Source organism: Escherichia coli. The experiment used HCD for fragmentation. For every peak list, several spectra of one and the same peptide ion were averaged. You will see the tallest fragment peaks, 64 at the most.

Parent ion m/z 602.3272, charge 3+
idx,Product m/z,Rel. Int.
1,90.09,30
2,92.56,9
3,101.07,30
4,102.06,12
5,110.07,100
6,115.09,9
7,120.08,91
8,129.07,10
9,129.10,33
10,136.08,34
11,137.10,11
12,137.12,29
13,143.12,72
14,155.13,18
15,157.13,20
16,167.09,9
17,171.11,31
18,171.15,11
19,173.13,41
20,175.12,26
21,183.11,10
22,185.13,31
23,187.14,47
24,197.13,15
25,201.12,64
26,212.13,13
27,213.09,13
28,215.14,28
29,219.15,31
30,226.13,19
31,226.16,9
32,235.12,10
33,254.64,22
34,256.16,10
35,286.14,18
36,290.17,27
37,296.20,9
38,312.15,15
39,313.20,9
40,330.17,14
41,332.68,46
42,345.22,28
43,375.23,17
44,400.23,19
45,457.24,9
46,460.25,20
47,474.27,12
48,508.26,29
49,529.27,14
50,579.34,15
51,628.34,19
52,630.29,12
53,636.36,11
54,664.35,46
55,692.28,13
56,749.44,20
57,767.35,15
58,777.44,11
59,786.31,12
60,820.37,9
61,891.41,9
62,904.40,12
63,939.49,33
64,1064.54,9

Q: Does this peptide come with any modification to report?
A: Yes, it carries a heavy SILAC label on R1 and a heavy SILAC label on K17.

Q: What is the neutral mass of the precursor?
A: 1803.960 Da, where the mass equals 3 times (m/z − 1.00728).

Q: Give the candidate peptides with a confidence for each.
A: R[Label:13C(6)15N(4)]FHGVGLATDIVESSAK[Label:13C(6)15N(2)]
Probability correct: 99%

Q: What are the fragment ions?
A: Imm-H 110.07; Imm-F 120.08; b6 664.35; b6^2 332.68; y9-H2O 939.49; y1-H2O 137.12; b4 508.26; b4^2 254.64; a7 749.44; b3^2 226.13; y6 628.34; y4 400.23; y1 155.13; int. TDI-H2O 312.15; y5 529.27; int. TDI 330.17; Imm-E 102.06; a6 636.36; b7 777.44; y2 226.16; b10 1064.54; y3 313.20

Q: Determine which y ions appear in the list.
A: y1, y2, y3, y4, y5 and y6.

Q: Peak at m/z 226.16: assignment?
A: m/z 226.16, ion y2, the last 2 residues (AK), charge 1+.

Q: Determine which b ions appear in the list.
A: b3, b4, b6, b7 and b10.

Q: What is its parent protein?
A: 2-isopropylmalate synthase (leuA, P09151), residues 474 to 490.